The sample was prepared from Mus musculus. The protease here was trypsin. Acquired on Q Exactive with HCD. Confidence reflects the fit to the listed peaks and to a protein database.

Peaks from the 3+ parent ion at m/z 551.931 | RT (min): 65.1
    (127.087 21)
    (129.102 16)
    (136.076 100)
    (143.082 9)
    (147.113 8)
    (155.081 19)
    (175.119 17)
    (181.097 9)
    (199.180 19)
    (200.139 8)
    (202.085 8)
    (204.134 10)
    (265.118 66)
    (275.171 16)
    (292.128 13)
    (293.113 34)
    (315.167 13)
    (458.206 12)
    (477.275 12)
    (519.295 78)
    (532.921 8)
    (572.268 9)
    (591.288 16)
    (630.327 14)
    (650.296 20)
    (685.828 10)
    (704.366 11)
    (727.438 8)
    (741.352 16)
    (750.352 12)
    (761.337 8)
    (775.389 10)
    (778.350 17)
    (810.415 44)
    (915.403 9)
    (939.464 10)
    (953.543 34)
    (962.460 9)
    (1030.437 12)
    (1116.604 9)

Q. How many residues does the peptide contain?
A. Residues: 14.

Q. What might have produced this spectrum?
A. GPENLLDHQMNTER
Posterior probability: 99%

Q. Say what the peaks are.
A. y1 = 175.119, y5 = 650.296, y6 = 778.350, y7 = 915.403, y7(2+) = 458.206, y8 = 1030.437, y9(2+) = 572.268, y11(2+) = 685.828, y12(2+) = 750.352, y13(3+) = 532.921, b2 = 155.081, y6-17 = 761.337, y12-18(2+) = 741.352, a2 = 127.087